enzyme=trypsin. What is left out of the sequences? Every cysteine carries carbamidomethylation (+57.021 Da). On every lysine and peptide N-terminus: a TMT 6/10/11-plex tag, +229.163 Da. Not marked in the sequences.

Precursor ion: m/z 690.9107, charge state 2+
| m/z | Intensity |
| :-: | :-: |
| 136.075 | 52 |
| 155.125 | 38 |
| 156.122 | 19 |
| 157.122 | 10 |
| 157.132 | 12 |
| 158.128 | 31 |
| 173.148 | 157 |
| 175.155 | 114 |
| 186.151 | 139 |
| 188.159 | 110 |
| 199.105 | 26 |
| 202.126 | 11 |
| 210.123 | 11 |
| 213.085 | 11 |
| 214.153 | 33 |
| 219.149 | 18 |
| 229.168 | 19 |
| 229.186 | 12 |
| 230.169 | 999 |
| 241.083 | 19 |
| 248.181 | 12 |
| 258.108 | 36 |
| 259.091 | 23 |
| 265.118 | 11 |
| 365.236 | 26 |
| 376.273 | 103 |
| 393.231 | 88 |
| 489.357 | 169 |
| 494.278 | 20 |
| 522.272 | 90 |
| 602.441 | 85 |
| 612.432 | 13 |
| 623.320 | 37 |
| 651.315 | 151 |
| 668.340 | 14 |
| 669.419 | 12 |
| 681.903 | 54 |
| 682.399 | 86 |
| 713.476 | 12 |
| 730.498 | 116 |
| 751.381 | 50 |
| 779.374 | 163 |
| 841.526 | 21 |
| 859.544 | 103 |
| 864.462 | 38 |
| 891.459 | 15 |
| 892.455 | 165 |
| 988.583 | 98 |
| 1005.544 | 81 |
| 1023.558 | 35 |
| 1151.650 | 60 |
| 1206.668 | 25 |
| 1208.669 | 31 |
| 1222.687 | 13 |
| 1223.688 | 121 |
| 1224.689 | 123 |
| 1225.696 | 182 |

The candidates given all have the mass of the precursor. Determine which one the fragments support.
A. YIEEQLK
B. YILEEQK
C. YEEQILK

Best fit: C
For the b and y ions, the match counts are 6 for A, 4 for B and 12 for C.

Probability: 99%
Interpreted peaks:
m/z 136.075: Imm-Y
m/z 230.169: tag ion
m/z 365.236: a1
m/z 376.273: y1
m/z 393.231: b1
m/z 489.357: y2
m/z 494.278: a2
m/z 522.272: b2
m/z 602.441: y3
m/z 623.320: a3
m/z 651.315: b3
m/z 681.903: prec-H2O^2+
m/z 682.399: prec-NH3^2+
m/z 713.476: y4-NH3
m/z 730.498: y4
m/z 751.381: a4
m/z 779.374: b4
m/z 841.526: y5-H2O
m/z 859.544: y5
m/z 864.462: a5
m/z 892.455: b5
m/z 988.583: y6
m/z 1005.544: b6